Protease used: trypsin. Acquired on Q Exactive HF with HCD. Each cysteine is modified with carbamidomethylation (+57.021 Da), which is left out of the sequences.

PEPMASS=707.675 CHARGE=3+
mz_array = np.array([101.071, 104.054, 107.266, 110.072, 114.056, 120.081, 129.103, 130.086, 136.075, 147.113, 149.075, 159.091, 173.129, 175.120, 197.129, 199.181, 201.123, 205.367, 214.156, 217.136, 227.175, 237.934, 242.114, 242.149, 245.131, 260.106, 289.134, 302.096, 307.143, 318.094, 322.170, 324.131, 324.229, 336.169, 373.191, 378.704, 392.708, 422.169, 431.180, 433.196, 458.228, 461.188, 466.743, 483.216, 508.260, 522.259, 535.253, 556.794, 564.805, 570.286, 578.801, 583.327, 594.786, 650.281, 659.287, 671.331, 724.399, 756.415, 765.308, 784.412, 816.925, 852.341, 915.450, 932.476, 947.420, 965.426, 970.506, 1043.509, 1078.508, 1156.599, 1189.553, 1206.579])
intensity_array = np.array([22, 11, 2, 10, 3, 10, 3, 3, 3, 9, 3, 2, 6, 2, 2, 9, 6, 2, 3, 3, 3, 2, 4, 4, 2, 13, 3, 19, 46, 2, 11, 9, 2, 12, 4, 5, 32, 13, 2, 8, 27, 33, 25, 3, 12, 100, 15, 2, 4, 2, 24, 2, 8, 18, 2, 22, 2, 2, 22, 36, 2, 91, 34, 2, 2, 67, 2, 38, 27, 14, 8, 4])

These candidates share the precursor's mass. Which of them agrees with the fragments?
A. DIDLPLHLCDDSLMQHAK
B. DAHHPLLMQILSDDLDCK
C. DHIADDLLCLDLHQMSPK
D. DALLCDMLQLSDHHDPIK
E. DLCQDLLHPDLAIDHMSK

B
Matched b and y fragment ions: 2 for A, 22 for B, 2 for C, 1 for D and 1 for E.

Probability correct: 99%
Peak identities: 147.11 is y1, 307.14 is y2, 422.17 is y3, 535.25 is y4, 650.28 is y5, 765.31 is y6, 852.34 is y7, 965.43 is y8, 483.22 is y8^2, 1078.51 is y9, 324.13 is b3, 461.19 is b4, 671.33 is b6, 336.17 is b6^2, 784.41 is b7, 392.71 is b7^2, 915.45 is b8, 458.23 is b8^2, 1043.51 is b9, 522.26 is b9^2, 1156.60 is b10, 578.80 is b10^2, 129.10 is y1-18, 130.09 is y1-17, 289.13 is y2-18, 947.42 is y8-18, 594.79 is y10-18^2, 570.29 is b10-17^2, 433.20 is a4, 756.42 is a7, 173.13 is int LS-28, 199.18 is int LL-28, 201.12 is int LS, 214.16 is int QI-28, 217.14 is int LM-28, 227.18 is int LL, 242.15 is int QI, 245.13 is int LM, 260.11 is int MQ, 318.09 is int SDD, 324.23 is int PLL, 373.19 is int LMQ, 431.18 is int LSDD, 583.33 is int PLLMQ, 101.07 is Q immonium, 104.05 is M immonium, 110.07 is H immonium